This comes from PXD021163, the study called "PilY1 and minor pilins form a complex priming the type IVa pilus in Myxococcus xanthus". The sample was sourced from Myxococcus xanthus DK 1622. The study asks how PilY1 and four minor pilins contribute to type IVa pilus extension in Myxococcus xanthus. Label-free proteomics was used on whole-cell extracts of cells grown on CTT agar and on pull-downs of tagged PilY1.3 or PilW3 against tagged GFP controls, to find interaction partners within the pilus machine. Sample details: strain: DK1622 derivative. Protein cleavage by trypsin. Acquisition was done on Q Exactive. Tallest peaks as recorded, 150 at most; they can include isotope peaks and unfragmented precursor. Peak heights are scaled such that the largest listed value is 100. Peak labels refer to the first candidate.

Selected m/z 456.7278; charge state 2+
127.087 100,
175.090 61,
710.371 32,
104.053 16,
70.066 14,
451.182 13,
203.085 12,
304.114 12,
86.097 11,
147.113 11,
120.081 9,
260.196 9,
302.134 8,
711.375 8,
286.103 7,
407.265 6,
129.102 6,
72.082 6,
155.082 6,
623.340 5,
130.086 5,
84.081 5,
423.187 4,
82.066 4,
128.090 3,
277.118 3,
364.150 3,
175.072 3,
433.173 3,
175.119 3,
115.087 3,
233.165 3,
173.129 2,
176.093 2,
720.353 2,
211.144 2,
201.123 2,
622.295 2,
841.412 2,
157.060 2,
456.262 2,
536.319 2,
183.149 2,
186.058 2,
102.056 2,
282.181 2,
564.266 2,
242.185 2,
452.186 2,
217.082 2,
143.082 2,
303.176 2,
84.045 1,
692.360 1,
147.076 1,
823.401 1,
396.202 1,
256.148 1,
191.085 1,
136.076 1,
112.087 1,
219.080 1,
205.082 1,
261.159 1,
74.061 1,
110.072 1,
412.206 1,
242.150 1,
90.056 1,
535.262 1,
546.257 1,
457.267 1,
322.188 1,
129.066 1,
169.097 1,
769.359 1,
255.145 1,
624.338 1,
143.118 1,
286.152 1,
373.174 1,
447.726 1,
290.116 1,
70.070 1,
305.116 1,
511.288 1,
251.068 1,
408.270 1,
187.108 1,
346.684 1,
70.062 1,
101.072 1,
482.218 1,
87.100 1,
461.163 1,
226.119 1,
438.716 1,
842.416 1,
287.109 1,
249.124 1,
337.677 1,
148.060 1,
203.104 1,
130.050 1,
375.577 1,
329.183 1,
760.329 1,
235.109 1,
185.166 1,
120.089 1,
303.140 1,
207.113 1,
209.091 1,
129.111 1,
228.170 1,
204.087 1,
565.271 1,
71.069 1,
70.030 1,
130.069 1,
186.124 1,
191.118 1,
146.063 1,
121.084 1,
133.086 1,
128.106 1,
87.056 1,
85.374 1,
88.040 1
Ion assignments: 147.113 y1 +K, 260.196 y2 +I, 407.265 y3 +F, 623.340 y5 +SE, 710.371 y6 +S, 841.412 y7 +M, 203.085 b2 +AM, 290.116 b3 +S, 129.102 y1-18, 130.086 y1-17, 242.185 y2-18, 692.360 y6-18, 346.684 y6-18^2+, 823.401 y7-18, 412.206 y7-18^2+, 175.090 a2, 447.726 p-18^2+, 147.076 internal SS-28, 157.060 internal SS-18, 175.072 internal SS, 191.085 internal MS-28, 217.082 internal SE, 219.080 internal MS, 233.165 internal FI-28, 249.124 internal EF-28, 261.159 internal FI, 277.118 internal EF, 286.103 internal SSE-18, 304.114 internal SSE, 364.150 internal SEF, 451.182 internal SSEF, 84.045 imm(E-18), 84.081 imm(K-17), 86.097 imm(L/I), 102.056 imm(E), 104.053 imm(M), 120.081 imm(F), 87.100 imm(L/I) iso1, 121.084 imm(F) iso1, 176.093 a2 iso1, 204.087 b2 iso1, 287.109 internal SSE-18 iso1, 305.116 internal SSE iso1, 408.270 y3 iso1, 452.186 internal SSEF iso1, 624.338 y5 iso1, 711.375 y6 iso1, 842.416 y7 iso1
Potential peptides:
* AMSSEFIK - secure
Formula: C40H65N9O13S; Theoretical neutral mass: 911.4423 Da; Precursor error: -1.3 ppm; Share of listed intensity explained: 56%; Bond coverage: 6 of 7; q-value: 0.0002; From protein: Hydrolase, alpha/beta fold family (MXAN_0220, Q1DFS1); Position in protein: 199-206; Precursor neutral mass: 911.441 Da